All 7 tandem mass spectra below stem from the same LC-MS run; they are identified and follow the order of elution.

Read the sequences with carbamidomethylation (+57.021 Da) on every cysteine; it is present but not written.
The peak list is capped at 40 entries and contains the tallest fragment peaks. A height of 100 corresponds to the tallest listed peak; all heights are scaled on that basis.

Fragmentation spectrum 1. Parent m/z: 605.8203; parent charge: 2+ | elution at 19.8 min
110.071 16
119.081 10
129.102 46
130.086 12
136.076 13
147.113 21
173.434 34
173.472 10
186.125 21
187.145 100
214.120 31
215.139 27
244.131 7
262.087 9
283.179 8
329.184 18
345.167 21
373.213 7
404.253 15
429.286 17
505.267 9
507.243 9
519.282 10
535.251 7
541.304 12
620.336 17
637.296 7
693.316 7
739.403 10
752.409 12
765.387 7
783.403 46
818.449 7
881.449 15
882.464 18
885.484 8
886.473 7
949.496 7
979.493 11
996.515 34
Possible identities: {"TLNVYTDKEK": "very high"}
Modifications: none; Formula: C53H87N13O19; Explained intensity: 65%
Labelled peaks:
mz,ion
129.102,y1-H2O
130.086,y1-NH3
136.076,Imm-Y
147.113,y1
186.125,NV-CO internal
187.145,a2
214.120,NV internal
215.139,b2
244.131,DK internal
329.184,b3
404.253,y3
519.282,y4
620.336,y5
765.387,y6-H2O
783.403,y6
882.464,y7
979.493,y8-NH3
996.515,y8

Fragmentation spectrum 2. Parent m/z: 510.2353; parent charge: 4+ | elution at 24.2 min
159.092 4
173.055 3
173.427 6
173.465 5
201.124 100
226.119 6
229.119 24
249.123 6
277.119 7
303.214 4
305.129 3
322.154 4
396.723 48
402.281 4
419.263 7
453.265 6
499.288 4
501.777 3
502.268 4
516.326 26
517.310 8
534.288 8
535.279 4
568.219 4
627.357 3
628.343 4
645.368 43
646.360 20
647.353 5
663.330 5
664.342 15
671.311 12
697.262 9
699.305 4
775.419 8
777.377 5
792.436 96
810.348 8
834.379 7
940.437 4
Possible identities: {"DGVQDGFHEIYNEDGSKK": "high"}
Modifications: none; Formula: C87H128N24O33; Explained intensity: 6%
Labelled peaks:
mz,ion
173.055,b2
419.263,y4
534.288,y5
663.330,y6
777.377,y7
940.437,y8
Another precursor seems to contribute: DIFENVRK, 2+, precursor 510.78. Ions: b2 229.119, y2 303.214, y3 402.281, y4 516.326, y5 645.368, y6 792.436

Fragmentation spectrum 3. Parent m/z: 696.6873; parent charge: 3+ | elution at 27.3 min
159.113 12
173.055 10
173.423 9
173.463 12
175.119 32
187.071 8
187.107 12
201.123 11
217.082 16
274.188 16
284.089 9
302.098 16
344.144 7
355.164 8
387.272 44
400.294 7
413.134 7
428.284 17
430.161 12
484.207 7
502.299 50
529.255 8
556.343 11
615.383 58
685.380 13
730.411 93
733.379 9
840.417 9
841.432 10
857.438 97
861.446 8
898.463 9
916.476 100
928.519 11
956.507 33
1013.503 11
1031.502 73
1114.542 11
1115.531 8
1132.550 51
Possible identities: {"KISVQEGDVTDGEDLDLVR": "very high"}
Modifications: none; Formula: C87H146N24O35; Explained intensity: 88%
Labelled peaks:
mz,ion
159.113,SV-CO internal
173.055,GD internal
175.119,y1
187.071,EG internal
187.107,SV internal
201.123,IS internal
217.082,TD internal
274.188,y2
284.089,EGD-H2O internal
302.098,EGD internal
344.144,DLD internal
387.272,y3
400.294,a4
428.284,b4
430.161,QEGD internal
502.299,y4
556.343,b5
615.383,y5
730.411,y6
840.417,b8-NH3
857.438,b8
898.463,y8-H2O
916.476,y8
956.507,b9
1031.502,y9
1114.542,y10-H2O
1115.531,y10-NH3
1132.550,y10

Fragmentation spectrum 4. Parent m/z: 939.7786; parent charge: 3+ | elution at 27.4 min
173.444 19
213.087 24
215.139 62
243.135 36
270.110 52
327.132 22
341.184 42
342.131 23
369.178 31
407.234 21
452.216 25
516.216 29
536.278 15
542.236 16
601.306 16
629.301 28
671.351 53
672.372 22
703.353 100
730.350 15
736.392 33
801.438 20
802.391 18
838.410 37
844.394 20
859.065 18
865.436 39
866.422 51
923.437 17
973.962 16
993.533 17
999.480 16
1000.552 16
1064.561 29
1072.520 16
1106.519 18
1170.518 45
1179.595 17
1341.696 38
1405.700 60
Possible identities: {"LEPDGVM(ox)LTNGPGDPEDAKESIEM(ox)IK": "high"}
Modifications: oxidation on M7 and oxidation on M24; Formula: C118H193N29O46S2; Explained intensity: 70%
Labelled peaks:
mz,ion
213.087,PD internal
215.139,a2
243.135,b2
270.110,PDG internal
327.132,GPGD internal
342.131,EPD internal
369.178,PDGV internal
407.234,y3
516.216,PDGVM(ox) internal
536.278,y4
629.301,PDGVM(ox)L internal
671.351,y12-CH4SO 2+
703.353,y12 2+
736.392,y6
801.438,y7-CH4SO
865.436,y7
866.422,y16 2+
923.437,y17 2+
973.962,y18 2+
993.533,y8
1064.561,y9
1179.595,y10
1341.696,y12-CH4SO
1405.700,y12

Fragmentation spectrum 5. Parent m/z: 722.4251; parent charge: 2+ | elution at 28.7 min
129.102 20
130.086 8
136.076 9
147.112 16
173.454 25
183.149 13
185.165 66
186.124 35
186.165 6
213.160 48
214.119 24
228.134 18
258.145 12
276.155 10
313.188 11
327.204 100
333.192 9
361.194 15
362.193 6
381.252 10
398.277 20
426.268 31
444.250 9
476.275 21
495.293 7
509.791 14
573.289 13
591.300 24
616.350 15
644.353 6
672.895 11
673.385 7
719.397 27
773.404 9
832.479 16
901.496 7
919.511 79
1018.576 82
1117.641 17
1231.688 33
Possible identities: {"VLNVVSIKDSLEK": "very high"}
Modifications: none; Formula: C64H114N16O21; Explained intensity: 85%
Labelled peaks:
mz,ion
129.102,y1-H2O
130.086,y1-NH3
147.112,y1
185.165,a2
186.124,NV-CO internal
213.160,b2
214.119,NV internal
228.134,LN internal
258.145,y2-H2O
276.155,y2
313.188,NVV internal
327.204,b3
398.277,a4
426.268,b4
476.275,y4
509.791,y9 2+
573.289,y5-H2O
591.300,y5
616.350,y11 2+
672.895,y12 2+
719.397,y6
832.479,y7
901.496,y8-H2O
919.511,y8
1018.576,y9
1117.641,y10
1231.688,y11

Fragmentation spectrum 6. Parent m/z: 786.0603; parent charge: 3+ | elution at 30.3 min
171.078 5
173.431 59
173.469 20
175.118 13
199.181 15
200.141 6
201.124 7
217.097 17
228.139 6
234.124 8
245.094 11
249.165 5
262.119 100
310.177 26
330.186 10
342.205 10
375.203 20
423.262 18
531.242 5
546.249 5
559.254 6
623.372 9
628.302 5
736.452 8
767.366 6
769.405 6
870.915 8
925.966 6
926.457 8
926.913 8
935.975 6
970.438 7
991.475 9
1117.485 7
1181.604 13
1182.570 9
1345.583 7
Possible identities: {"FNIIQNSDDKSENDISILYK": "high"}
Modifications: none; Formula: C103H162N26O37; Explained intensity: 48%
Labelled peaks:
mz,ion
201.124,IS internal
234.124,a2
245.094,b2-NH3
262.119,b2
310.177,y2
375.203,b3
423.262,y3
623.372,y5
736.452,y6
870.915,y15 2+
991.475,y17 2+
1181.604,y10

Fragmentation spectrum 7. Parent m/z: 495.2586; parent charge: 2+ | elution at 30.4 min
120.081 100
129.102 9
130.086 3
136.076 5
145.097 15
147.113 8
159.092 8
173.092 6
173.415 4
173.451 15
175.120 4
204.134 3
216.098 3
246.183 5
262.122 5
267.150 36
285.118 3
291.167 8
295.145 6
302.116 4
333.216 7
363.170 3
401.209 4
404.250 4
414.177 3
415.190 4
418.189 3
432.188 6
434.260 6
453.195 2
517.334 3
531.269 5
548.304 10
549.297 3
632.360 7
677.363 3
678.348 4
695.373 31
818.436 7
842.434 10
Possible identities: {"FFFNTSVK": "very high"}
Modifications: none; Formula: C49H68N10O12; Explained intensity: 64%
Labelled peaks:
mz,ion
120.081,Imm-F
129.102,y1-H2O
130.086,y1-NH3
147.113,y1
216.098,NT internal
246.183,y2
267.150,a2
295.145,b2
333.216,y3
434.260,y4
548.304,y5
677.363,y6-H2O
678.348,y6-NH3
695.373,y6
842.434,y7

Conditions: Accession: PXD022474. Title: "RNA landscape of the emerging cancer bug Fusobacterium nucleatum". Species: Fusobacterium nucleatum subsp. nucleatum ATCC 23726. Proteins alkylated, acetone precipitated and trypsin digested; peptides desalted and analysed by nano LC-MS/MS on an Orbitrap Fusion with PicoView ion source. enzyme=trypsin. The measurements used Orbitrap Fusion as the mass spectrometer and HCD for fragmentation.